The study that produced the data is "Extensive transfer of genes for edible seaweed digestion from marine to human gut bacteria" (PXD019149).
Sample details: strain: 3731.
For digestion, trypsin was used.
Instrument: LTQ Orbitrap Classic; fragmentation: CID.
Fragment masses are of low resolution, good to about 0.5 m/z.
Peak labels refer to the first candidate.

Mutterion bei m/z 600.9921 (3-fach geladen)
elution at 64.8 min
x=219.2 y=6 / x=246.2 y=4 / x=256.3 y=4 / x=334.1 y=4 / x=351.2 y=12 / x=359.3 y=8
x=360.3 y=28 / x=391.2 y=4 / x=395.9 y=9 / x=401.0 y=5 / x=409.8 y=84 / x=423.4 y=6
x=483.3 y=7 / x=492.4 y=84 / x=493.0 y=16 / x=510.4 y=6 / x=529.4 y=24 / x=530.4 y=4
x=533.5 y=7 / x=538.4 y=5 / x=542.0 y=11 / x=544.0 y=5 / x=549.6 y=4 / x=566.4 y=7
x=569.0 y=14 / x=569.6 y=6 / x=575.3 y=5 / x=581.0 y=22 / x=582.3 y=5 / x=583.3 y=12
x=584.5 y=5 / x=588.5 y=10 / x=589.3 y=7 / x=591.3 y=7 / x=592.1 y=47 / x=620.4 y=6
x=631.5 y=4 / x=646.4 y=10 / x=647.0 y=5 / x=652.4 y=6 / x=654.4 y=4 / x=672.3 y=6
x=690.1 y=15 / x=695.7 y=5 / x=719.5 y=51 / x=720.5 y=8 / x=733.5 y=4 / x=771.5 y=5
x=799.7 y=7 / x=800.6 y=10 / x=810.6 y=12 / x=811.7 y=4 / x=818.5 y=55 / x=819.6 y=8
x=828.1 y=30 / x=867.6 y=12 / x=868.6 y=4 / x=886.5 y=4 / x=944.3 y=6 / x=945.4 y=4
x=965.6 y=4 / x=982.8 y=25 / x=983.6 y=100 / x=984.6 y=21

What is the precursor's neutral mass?
From (m/z − 1.00728) × 3 we get 1799.954 Da.

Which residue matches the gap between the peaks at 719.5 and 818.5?
A residue mass of 99.1, that of valine (V), matches the observed gap of 99.0.

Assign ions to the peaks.
y3+ +YLK 423.4; y4+ +S 510.4; y6+ +AA 652.4; y7+ +F 799.7; y8+ +S 886.5; y9+ +P 983.6; y9++ 492.4; y10++ +V 542.0; b7+ 620.4; b8+ +V 719.5; b8++ 360.3; b9+ +V 818.5; b9++ 409.8; b14++ 646.4; b15++ +S 690.1; b16++ +Y 771.5; b17++ +L 828.1; b9-H2O+ 800.6; b8+ M+1 720.5; b9+ M+1 819.6; y9+ M+1 984.6

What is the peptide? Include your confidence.
GHAVPASVVPSFAASYLK
P(correct): 99%

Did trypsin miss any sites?
There are none.

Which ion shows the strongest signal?
m/z 983.6, ion y9+, the last 9 residues (PSFAASYLK), charge 1+.

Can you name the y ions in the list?
y3, y4, y6, y7, y8, y9 and y10.